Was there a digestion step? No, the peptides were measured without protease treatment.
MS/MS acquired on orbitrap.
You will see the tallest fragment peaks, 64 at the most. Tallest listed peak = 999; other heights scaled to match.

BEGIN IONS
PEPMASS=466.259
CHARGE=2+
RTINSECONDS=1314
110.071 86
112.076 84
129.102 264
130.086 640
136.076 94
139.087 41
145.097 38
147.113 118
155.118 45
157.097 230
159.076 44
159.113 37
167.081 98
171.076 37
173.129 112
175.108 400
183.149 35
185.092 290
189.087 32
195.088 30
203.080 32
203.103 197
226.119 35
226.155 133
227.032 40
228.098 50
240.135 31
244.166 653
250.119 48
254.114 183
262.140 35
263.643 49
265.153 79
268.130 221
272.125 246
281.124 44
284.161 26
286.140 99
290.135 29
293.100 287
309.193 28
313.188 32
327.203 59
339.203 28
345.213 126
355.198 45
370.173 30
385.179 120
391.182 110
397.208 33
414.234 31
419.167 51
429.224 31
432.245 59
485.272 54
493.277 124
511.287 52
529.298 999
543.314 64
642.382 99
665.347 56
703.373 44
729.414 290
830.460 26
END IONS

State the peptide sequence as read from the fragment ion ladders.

At charge 2+, a precursor m/z of 466.259 gives a neutral mass of 930.503 Da.

y ladder as read from the C-terminus, with water plus a proton (19.018) as the base:
y1 147.113: +128.095 = K
y2 244.166: +97.053 = P
y3 345.213: +101.047 = T
y4 432.245: +87.032 = S
y5 529.298: +97.053 = P
y6 642.382: +113.084 = L/I
y7 729.414: +87.032 = S
y8 830.460: +101.046 = T
From: last y ion; to: whole peptide (MH+); difference: 101.05 = T

b series, reading in from the N-terminus, initial value a proton (1.007):
b2 203.103: +202.096 = a gap that fits A + M, or C + V, or T + T (order open)
b3 290.135: +87.032 = S

Record: peptide TTSIPSTPK, matched; mass 930.502 Da, calculated. Caveat: nothing in these steps tells L from I.

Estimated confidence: secure, 99%
Identified fragments:
y5: 529.298
y2: 244.166
y1-NH3: 130.086
a2: 175.108
b2-H2O: 185.092
y7: 729.414
y1-H2O: 129.102
b3-H2O: 272.125
internal PST-H2O: 268.130
b2: 203.103
y2-H2O: 226.155
y3: 345.213
y1: 147.113
y6: 642.382
internal PST: 286.140
y5 2+: 265.153
y3-H2O: 327.203
y4: 432.245
y5-H2O: 511.287
internal TS-H2O: 171.076
a3: 262.140
internal TS: 189.087
y4-H2O: 414.234
b3: 290.135
y8: 830.460